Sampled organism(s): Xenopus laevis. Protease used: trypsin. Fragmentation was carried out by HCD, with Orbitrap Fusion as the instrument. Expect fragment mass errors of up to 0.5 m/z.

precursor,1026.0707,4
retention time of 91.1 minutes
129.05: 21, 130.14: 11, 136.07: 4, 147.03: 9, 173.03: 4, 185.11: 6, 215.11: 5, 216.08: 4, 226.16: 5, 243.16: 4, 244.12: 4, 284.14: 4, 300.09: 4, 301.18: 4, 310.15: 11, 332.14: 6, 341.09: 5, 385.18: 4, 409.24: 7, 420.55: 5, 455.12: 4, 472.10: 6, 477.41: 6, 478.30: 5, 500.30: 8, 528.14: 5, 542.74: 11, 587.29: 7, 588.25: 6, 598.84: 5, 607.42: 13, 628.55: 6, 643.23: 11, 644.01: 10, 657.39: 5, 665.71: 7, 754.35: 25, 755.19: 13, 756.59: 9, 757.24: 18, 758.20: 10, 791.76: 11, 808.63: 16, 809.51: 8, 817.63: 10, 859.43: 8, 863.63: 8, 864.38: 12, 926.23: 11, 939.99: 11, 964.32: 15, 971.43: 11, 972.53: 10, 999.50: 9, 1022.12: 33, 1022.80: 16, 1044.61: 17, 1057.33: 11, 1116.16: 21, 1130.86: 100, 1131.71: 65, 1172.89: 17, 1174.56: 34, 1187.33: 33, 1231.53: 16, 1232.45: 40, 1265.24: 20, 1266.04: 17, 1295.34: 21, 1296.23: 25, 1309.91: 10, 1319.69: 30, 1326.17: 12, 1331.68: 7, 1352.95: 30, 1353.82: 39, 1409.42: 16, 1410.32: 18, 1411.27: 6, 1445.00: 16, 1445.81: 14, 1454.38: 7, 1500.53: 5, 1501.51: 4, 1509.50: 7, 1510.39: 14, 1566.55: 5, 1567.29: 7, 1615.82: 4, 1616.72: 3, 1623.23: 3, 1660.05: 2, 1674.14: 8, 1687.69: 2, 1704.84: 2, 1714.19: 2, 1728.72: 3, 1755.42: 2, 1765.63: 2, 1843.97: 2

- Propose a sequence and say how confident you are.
  KEGNASGITLLEALDCIIPPQRPTNKPLRLPLQDVYK (98%)

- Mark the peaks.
  147.03 -> y1 +K | 310.15 -> y2 +Y | 409.24 -> y3 +V | 1130.86 -> y19(2+) | 754.35 -> y19(3+) | 1187.33 -> y20(2+) +I | 1295.34 -> y22(2+) +CI | 1352.95 -> y23(2+) +D | 1409.42 -> y24(2+) +L | 939.99 -> y24(3+) | 1445.00 -> y25(2+) +A | 1509.50 -> y26(2+) +E | 1044.61 -> y27(3+) +L | 215.11 -> b4(2+) | 500.30 -> b5 +A | 587.29 -> b6 +S | 971.43 -> b10 | 542.74 -> b11(2+) +L | 607.42 -> b12(2+) +E | 643.23 -> b13(2+) +A | 1615.82 -> b16 +LDC | 808.63 -> b16(2+) | 1728.72 -> b17 +I | 129.05 -> y1-H2O | 1500.53 -> y26-H2O(2+) | 1660.05 -> b31-H2O(2+) | 757.24 -> b8 or b15(2+) | 136.07 -> Y immonium | 1616.72 -> b16 13C